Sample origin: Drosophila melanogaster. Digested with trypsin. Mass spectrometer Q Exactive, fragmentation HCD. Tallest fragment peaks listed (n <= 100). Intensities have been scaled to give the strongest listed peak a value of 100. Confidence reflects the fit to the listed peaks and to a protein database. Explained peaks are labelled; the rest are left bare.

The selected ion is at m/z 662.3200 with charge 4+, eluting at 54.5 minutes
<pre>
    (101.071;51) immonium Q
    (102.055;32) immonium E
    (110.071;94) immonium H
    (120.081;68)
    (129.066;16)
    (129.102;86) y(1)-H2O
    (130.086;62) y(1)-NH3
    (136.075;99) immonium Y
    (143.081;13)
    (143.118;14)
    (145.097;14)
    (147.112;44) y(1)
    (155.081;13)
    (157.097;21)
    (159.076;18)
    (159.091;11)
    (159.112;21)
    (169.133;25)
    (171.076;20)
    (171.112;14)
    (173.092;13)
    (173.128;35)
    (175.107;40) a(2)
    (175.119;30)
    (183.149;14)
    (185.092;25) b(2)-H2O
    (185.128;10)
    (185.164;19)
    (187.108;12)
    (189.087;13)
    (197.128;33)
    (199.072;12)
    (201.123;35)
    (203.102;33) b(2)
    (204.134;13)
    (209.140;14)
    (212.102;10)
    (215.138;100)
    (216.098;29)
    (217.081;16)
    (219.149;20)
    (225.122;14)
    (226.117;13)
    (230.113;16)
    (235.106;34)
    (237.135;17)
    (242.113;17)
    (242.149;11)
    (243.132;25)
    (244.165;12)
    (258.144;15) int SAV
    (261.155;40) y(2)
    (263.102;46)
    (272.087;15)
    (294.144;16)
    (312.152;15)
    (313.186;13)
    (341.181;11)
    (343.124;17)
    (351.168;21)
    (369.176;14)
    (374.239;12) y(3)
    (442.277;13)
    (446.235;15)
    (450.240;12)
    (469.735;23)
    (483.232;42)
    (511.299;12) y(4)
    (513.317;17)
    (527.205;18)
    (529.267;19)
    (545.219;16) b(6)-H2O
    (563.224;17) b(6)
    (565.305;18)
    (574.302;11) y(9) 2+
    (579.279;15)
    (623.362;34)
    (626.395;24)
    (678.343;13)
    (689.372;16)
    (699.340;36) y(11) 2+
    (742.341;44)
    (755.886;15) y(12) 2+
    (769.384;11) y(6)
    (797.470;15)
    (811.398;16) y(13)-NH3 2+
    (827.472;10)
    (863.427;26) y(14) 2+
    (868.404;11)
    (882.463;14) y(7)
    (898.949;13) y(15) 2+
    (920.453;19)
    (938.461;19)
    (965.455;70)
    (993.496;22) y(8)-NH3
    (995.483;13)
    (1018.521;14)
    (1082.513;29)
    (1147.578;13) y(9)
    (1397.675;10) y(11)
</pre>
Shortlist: {"TTDSSAVSTASQLSYHQLEEHINK": 0.99}
Mods: none
Chemical formula: C111H176N32O43
Calculated mass: 2645.2569 Da
Error: -2.3 ppm
Backbone bonds with an ion: 13 of 23
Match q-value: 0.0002
Source protein: Nuclear pore glycoprotein p62 (Nup62, Q7JXF5)
Precursor neutral mass: 2645.251 Da
Residues the ladder does not order: D3-A6, V7-T9, S11-Q12, S14-Y15, H16-Q17